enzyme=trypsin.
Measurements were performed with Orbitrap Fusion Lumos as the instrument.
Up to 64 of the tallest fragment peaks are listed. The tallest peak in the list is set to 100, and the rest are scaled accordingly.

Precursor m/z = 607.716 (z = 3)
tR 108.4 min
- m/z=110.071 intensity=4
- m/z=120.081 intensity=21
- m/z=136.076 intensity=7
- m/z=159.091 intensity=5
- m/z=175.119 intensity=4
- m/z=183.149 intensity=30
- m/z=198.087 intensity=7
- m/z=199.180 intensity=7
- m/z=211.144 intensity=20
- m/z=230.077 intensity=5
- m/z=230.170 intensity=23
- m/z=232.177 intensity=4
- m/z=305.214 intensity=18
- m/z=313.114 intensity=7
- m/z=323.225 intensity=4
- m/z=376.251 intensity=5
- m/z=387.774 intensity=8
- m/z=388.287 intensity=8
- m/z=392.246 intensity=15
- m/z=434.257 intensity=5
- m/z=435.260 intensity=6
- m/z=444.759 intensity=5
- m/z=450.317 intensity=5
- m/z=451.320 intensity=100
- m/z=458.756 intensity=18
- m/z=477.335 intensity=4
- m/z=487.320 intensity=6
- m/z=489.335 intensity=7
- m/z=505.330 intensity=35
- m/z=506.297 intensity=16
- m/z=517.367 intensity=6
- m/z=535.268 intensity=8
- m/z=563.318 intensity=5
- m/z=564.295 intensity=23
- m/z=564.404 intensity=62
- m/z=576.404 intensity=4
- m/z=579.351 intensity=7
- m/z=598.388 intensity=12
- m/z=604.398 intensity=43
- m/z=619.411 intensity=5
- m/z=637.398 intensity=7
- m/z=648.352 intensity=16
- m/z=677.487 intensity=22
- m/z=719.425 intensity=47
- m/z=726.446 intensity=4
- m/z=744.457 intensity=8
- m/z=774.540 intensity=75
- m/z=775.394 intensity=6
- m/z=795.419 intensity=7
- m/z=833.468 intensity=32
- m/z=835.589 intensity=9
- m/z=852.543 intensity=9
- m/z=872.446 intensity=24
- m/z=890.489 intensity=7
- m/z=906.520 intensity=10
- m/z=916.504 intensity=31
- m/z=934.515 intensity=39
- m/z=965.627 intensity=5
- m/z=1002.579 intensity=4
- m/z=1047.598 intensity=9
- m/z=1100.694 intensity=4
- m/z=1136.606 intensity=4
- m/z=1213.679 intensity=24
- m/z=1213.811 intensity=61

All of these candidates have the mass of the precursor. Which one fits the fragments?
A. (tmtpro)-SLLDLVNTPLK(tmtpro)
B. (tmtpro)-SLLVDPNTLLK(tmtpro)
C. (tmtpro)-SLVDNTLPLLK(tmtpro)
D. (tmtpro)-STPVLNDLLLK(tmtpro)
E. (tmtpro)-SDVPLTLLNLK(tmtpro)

Option: C; peptide: (tmtpro)-SLVDNTLPLLK(tmtpro). Ion types: b and y; matched: 4 for A, 5 for B, 12 for C, 4 for D and 3 for E.

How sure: 99%
Annotated peaks: y1 451.320; y4 774.540; y2 564.404; b4 719.425; b3 604.398; b6 934.515; b2 505.330; b5 833.468; b6-H2O 916.504; internal-LP-CO 183.149; y3 677.487; internal-LP 211.144; tag ion 305.214; b1 392.246; a6 906.520; b7 1047.598; y4++ 387.774; b2-H2O 487.320; internal-DN 230.077; a2 477.335; a3 576.404